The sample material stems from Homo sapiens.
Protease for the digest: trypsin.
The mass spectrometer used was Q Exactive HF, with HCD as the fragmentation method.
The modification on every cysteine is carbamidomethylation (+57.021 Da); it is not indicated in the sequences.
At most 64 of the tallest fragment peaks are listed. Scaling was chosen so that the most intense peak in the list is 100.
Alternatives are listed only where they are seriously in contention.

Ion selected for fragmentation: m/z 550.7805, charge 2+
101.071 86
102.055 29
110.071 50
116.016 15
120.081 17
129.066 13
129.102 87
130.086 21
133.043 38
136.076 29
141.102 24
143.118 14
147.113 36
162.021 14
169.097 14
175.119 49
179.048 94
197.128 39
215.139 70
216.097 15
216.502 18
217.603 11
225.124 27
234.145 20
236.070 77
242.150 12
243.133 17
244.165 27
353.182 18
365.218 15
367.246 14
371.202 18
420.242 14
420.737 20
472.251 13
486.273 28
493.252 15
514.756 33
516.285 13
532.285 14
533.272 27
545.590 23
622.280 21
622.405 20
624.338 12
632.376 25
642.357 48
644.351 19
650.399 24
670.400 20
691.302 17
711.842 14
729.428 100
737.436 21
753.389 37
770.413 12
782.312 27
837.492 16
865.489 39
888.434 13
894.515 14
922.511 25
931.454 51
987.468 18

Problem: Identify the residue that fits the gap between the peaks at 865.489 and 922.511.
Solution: Delta = 57.022; match: glycine (G) (residue mass 57.021).

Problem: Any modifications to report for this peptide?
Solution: No reportable modification.

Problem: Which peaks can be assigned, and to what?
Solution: 179.048 = y1 +C, 236.070 = y2 +G, 987.468 = y9, 367.246 = b3 +IPR, 650.399 = b6 +PSV, 737.436 = b7 +S, 865.489 = b8 +Q, 922.511 = b9 +G, 622.405 = a6, 837.492 = a8, 894.515 = a9, 101.071 = imm(Q), 133.043 = imm(C(cam))

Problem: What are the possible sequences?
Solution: IPRPSVSQGC (prob. 99%)

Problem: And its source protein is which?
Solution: CLIP-associating protein 2 (CLASP2, O75122), residues 519 to 528.

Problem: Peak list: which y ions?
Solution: y1, y2 and y9.